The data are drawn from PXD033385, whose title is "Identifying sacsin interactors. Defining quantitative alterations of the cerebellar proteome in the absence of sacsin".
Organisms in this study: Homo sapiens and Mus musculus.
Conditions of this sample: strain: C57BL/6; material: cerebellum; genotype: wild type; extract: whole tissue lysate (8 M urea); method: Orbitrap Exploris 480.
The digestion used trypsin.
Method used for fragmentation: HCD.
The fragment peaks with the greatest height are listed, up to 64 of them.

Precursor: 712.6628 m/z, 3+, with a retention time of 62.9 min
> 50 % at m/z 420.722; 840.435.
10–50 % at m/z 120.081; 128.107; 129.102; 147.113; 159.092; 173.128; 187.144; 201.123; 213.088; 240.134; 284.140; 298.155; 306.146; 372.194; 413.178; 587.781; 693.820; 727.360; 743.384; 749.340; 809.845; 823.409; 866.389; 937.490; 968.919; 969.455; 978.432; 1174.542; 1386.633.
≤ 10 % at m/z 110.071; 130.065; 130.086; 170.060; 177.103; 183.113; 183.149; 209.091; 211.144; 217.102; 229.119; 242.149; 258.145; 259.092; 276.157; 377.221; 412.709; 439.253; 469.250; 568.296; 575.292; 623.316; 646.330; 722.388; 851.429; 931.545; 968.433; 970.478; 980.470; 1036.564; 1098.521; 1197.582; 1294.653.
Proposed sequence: VTGFLCEPDPVHFSEAMEK (secure)
Elemental formula: C95H142N22O30S2
Calculated mass: 2134.9704 Da
Precursor mass error: -1.8 ppm
Explained intensity: 37%
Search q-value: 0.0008
Order not fixed by the main ion series: V1-T2, C6-E7, P8-D9, P10-V11, H12-M17
Interpreted peaks: 110.07 (immonium H), 120.08 (immonium F), 129.10 (y1-H2O+), 130.09 (y1-NH3+), 147.11 (y1+), 173.13 (a2+), 183.11 (b2-H2O+), 201.12 (b2+), 240.13 (b3-H2O+), 258.15 (b3+), 276.16 (y2+), 306.15 (TGF internal), 587.78 (y10++), 693.82 (y12++), 749.34 (y13-H2O++), 809.85 (y14++), 866.39 (y15++), 968.43 (y17++), 978.43 (y8+), 1386.63 (y12+)